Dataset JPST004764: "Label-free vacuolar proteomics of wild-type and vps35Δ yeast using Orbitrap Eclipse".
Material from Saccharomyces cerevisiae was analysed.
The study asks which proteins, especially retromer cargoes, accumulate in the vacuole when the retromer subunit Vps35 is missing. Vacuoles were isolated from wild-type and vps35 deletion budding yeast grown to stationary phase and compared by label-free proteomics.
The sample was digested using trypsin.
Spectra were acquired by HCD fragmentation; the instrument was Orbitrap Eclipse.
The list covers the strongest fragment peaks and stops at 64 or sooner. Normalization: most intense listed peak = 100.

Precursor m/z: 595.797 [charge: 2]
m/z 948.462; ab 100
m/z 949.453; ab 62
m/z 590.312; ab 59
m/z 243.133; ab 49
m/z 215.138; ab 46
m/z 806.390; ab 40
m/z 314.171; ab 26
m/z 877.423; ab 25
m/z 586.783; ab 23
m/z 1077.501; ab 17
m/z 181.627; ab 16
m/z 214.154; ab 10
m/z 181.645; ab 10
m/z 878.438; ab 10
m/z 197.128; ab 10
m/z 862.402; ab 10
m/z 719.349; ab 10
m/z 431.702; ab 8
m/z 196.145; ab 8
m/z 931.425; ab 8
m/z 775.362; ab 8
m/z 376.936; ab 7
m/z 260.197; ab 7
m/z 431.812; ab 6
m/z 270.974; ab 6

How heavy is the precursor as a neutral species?
From (m/z − 1.00728) × 2 we get 1189.579 Da.

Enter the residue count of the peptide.
It contains 12 residues.

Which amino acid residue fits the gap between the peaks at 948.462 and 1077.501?
gap=129.039; residue=glutamate (E); residue mass=129.043

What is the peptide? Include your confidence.
IEAASEPTASSK - 99%

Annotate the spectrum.
948.462  y10
590.312  y6
243.133  b2
215.138  a2
806.390  y8
314.171  b3
877.423  y9
1077.501  y11
719.349  y7
931.425  y10-NH3

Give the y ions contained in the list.
y6, y7, y8, y9, y10 and y11.